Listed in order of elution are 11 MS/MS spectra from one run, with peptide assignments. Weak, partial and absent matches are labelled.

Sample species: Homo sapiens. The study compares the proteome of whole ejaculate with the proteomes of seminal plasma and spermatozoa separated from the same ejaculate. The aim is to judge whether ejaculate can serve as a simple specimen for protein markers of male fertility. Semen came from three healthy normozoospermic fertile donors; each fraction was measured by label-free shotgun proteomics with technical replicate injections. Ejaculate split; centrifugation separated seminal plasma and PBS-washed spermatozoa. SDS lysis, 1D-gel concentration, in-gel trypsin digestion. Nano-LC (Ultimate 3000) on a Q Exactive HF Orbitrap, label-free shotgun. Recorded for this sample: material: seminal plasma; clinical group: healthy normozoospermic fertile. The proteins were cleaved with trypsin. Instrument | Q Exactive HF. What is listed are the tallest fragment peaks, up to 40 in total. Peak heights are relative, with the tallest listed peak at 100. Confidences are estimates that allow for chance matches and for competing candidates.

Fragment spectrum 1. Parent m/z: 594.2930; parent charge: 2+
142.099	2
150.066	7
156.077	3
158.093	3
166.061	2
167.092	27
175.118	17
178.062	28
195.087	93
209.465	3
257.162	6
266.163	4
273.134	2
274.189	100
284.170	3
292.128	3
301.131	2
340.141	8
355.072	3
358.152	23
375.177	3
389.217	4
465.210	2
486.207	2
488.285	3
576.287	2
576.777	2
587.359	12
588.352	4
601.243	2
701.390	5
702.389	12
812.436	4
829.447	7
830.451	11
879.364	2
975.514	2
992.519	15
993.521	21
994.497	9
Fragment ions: 158.093 = y1-NH3, 167.092 = a2, 175.118 = y1, 195.087 = b2, 257.162 = y2-NH3, 273.134 = int HY-CO, 274.189 = y2, 292.128 = int YQ, 301.131 = int HY, 340.141 = b3-H2O, 358.152 = b3, 389.217 = y3, 486.207 = b4, 488.285 = y4, 587.359 = y5, 601.243 = b5, 702.389 = y6, 812.436 = y7-H2O, 830.451 = y7, 993.521 = y8
Sequence: GHYQN[+0.9840]VVDVR
Chance of being right: 0.95
Modifications: deamidation on N5
Share of listed intensity explained: 77%
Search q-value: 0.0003
Organism: Homo sapiens

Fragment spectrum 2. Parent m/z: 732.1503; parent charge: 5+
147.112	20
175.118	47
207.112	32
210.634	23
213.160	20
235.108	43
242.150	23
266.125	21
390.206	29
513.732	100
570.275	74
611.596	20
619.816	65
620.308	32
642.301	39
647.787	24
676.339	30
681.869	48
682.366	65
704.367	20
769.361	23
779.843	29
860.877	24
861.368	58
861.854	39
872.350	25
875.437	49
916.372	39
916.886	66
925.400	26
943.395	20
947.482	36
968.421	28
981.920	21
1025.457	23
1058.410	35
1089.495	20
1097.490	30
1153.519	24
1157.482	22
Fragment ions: 175.118 = y1, 266.125 = b2, 513.732 = b10^2, 570.275 = b11^2, 619.816 = b12^2, 676.339 = b13^2, 769.361 = y6, 968.421 = y16^2, 1153.519 = y19^2
Sequence: HQHGSHGGLDIVIIEQEDDSDRHLAQHLN[+0.9840]NDR
Chance of being right: 0.45
Competing matches: HQHGSHGGLDIVIIEQEDDSDRHLAQHLNN[+0.9840]DR (0.40)
The site of the modification is ambiguous.
Organism: Homo sapiens

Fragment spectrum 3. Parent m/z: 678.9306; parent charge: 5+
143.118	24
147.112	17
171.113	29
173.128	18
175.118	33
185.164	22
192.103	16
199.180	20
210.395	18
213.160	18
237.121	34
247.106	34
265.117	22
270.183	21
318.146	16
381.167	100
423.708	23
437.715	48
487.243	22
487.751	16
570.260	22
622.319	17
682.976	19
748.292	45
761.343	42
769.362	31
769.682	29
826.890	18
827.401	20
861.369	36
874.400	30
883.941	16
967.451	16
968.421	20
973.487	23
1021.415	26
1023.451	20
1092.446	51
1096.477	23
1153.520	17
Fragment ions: 175.118 = y1, 381.167 = b8^2, 437.715 = b9^2, 487.243 = b10^2, 761.343 = b8, 874.400 = b9, 967.451 = y8, 973.487 = b10, 1023.451 = y17-NH3^2, 1096.477 = y18^2
Sequence: HGSHGGLDIVIIEQEDDSDRHLAQHLNNDR
Chance of being right: 0.60

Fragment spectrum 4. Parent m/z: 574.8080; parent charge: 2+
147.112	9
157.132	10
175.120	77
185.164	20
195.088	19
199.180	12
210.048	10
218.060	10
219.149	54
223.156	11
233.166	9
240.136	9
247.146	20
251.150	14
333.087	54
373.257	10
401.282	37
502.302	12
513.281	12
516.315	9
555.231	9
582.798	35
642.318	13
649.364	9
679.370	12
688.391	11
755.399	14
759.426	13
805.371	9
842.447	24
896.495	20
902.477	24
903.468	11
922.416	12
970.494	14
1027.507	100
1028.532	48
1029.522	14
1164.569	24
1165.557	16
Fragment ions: 147.112 = y1, 219.149 = a2, 247.146 = b2, 513.281 = y4, 642.318 = y5, 755.399 = y6, 902.477 = y7
Sequence: FVFLEHQTK
Chance of being right: 0.85
Modifications: none
Share of listed intensity explained: 17%
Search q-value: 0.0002
Organism: Homo sapiens

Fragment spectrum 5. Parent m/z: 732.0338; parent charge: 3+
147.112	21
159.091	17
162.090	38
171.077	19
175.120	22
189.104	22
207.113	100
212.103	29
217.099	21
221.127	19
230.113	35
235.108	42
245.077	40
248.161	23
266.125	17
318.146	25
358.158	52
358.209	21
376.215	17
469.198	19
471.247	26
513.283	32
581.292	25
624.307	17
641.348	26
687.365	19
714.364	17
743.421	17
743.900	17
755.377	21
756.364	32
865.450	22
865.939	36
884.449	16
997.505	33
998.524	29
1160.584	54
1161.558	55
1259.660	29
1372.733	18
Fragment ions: no assignments
Sequence: no peptide assigned

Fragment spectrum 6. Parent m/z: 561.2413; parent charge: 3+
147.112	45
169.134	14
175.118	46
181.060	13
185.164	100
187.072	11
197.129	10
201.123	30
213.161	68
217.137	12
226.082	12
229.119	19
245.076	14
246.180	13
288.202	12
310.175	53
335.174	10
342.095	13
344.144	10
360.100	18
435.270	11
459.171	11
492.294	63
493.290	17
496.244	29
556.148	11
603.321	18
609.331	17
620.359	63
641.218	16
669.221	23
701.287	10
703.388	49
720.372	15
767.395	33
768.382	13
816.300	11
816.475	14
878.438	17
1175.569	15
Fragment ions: 147.112 = y1, 226.082 = b2-NH3, 310.175 = y2, 496.244 = y4, 556.148 = b4, 609.331 = y5, 669.221 = b5, 720.372 = y6-NH3, 816.300 = b6
Sequence: QNC[+57.0215]ELFEQLGEYK with an aluminium ion in place of three protons (+23.958 Da); the site is not settled
Chance of being right: 0.90
Organism: Homo sapiens

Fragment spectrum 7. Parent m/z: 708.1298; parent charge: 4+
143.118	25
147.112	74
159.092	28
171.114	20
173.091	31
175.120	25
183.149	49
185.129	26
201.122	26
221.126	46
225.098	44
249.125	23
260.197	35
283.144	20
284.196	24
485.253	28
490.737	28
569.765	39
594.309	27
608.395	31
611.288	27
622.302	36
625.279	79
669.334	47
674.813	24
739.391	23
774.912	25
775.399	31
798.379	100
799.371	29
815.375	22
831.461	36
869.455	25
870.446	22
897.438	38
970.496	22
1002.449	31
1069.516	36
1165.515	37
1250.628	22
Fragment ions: 147.112 = y1, 284.196 = int AVL, 490.737 = b9-H2O^2, 669.334 = b6, 739.391 = y12^2, 774.912 = y13^2, 798.379 = b7, 831.461 = y14^2, 897.438 = b8, 1069.516 = b10, 1250.628 = y10
Sequence: SVRPNDEVTAVLAVQTELKEC[+71.0371]MVVK
Chance of being right: 0.35

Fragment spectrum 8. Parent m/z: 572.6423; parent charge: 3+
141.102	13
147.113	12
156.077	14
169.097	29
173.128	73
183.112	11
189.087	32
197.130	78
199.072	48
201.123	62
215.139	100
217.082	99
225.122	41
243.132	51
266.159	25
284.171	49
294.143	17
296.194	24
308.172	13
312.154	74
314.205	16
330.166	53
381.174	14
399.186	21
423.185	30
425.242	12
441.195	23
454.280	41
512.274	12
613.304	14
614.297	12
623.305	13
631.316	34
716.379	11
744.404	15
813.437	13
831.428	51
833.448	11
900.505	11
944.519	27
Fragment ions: 147.113 = y1, 266.159 = y2-H2O, 284.171 = y2, 614.297 = y5, 944.519 = b8
Sequence: LPLETAYRRGC[+57.0215]LHK as its M+2 isotope
Chance of being right: 0.35

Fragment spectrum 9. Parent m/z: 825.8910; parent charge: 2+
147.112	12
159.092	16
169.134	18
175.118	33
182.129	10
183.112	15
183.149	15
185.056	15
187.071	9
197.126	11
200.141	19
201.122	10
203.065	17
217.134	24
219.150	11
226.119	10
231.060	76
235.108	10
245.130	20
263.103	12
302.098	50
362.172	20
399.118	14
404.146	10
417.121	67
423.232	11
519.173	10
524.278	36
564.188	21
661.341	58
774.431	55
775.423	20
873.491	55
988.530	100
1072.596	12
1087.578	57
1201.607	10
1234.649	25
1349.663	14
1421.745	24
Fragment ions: 175.118 = y1, 187.071 = int DA, 203.065 = a2, 231.060 = b2, 235.108 = int DF-CO, 263.103 = int DF, 302.098 = b3, 362.172 = int DFV, 399.118 = b4-H2O, 417.121 = b4, 423.232 = y3, 524.278 = y4, 564.188 = b5, 661.341 = y5, 774.431 = y6, 873.491 = y7, 988.530 = y8, 1087.578 = y9, 1234.649 = y10, 1349.663 = y11
Sequence: DDADFVDVLHTFTR
Chance of being right: 0.99
Modifications: none
Share of listed intensity explained: 72%
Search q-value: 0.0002
Organism: Homo sapiens

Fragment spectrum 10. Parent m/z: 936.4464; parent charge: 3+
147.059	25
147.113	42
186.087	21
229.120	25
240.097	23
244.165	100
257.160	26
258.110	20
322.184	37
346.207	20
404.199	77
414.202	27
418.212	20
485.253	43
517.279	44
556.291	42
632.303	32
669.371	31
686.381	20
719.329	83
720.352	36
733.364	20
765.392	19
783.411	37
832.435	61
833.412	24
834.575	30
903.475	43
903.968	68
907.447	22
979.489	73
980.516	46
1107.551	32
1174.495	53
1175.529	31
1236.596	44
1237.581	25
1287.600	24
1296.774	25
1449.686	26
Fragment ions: 147.113 = y1, 186.087 = int AGG, 229.120 = int VE, 240.097 = int EQ-H2O, 244.165 = y2, 258.110 = int EQ, 322.184 = b3, 404.199 = y3, 485.253 = b4, 517.279 = y4, 556.291 = b5, 632.303 = y5, 669.371 = b6, 719.329 = y6, 765.392 = b7-H2O, 783.411 = b7, 832.435 = y7, 979.489 = y8, 1107.551 = y9, 1174.495 = b10, 1236.596 = y10, 1287.600 = b11, 1449.686 = y13
Sequence: AIHYALNC[+71.0371]C[+57.0215]GLAGGVEQFISDIC[+57.0215]PK
Chance of being right: 0.75

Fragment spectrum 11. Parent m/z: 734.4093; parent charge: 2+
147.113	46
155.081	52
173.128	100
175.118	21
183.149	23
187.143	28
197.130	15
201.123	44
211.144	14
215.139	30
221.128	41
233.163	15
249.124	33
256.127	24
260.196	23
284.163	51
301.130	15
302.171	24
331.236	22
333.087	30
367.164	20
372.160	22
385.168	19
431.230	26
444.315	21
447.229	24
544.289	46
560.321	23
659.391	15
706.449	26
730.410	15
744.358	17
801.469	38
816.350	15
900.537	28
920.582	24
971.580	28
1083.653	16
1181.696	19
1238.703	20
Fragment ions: 147.113 = y1, 155.081 = b2, 256.127 = b3, 260.196 = y2, 331.236 = y3, 367.164 = b4-H2O, 385.168 = b4, 444.315 = y4, 706.449 = y6, 744.358 = b7-H2O, 920.582 = y8, 1083.653 = y9
Sequence: PGTEYTIYVIALK
Chance of being right: 0.99
Modifications: none
Share of listed intensity explained: 28%
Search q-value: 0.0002
Organism: Homo sapiens